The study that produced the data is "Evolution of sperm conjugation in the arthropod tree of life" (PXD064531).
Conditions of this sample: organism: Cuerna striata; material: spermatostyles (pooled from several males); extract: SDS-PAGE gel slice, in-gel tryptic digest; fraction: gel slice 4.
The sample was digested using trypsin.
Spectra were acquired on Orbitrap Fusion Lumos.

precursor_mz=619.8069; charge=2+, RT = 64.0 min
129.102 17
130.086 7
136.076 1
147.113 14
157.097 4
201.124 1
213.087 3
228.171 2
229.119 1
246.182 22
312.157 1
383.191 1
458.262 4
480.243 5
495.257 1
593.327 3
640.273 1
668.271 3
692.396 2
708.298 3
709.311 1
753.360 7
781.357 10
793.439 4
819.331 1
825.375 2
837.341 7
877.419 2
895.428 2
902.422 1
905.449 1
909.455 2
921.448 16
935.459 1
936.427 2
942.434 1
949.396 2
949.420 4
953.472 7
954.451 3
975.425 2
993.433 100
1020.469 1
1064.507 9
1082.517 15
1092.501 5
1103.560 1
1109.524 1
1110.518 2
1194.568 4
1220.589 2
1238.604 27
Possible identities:
1. GVEC[Carbamidomethyl]TVLPDVK plus a sodium ion in place of a proton (+21.982 Da), site not determined (0.90)
Source protein: DJ-1/PfpI domain-containing protein (g.25156, A0A1B6FG62)
Position in protein: 33-43
Precursor neutral mass: 1237.599 Da
Peak assignments: 129.102 a2; 130.086 y1-NH3; 147.113 y1; 157.097 b2; 201.124 internal-TV; 228.171 y2-H2O; 229.119 internal-VE; 246.182 y2; 383.191 y3; 480.243 y4; 593.327 y5; 692.396 y6; 793.439 y7; 935.459 y8-H2O; 953.472 y8; 975.425 b9-H2O; 993.433 b9; 1064.507 y9-H2O; 1082.517 y9; 1092.501 b10; 1238.604 prec